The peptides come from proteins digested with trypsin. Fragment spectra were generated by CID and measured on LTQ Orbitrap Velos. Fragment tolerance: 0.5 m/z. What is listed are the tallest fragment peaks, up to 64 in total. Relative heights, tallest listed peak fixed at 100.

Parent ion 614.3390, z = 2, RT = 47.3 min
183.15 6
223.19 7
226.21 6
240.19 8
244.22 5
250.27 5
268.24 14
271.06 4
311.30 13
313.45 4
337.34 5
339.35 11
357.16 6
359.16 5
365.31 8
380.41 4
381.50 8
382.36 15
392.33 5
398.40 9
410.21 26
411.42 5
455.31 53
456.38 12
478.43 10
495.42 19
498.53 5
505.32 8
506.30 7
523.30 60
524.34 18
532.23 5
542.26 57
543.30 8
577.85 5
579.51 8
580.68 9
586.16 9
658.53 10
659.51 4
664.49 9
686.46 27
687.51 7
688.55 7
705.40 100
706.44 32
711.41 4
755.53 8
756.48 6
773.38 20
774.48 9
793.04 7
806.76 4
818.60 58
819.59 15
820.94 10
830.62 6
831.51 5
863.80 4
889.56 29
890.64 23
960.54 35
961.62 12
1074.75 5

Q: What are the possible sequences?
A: GPIAALYSGPGPK 99%

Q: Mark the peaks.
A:
y_2-H2O	226.21
a_3	240.19
y_2	244.22
b_3-H2O	250.27
b_3	268.24
a_4	311.30
b_4	339.35
y_4-H2O	380.41
a_5	382.36
b_5-H2O	392.33
y_4	398.40
b_5	410.21
y_5	455.31
y_5 13C	456.38
a_6	495.42
b_6-H2O	505.32
b_6	523.30
b_6 13C	524.34
y_6	542.26
y_6 13C	543.30
y_12++	586.16
b_7	686.46
y_7	705.40
y_7 13C	706.44
b_8-H2O	755.53
b_8	773.38
b_8 13C	774.48
y_8	818.60
y_8 13C	819.59
b_9	830.62
y_9	889.56
y_10	960.54
y_10 13C	961.62

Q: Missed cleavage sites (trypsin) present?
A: None.

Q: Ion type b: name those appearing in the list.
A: b3, b4, b5, b6, b7, b8 and b9.

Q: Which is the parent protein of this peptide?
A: Ciliary microtubule associated protein 1B (CIMAP1B, F1RXT6), residues 17 to 29.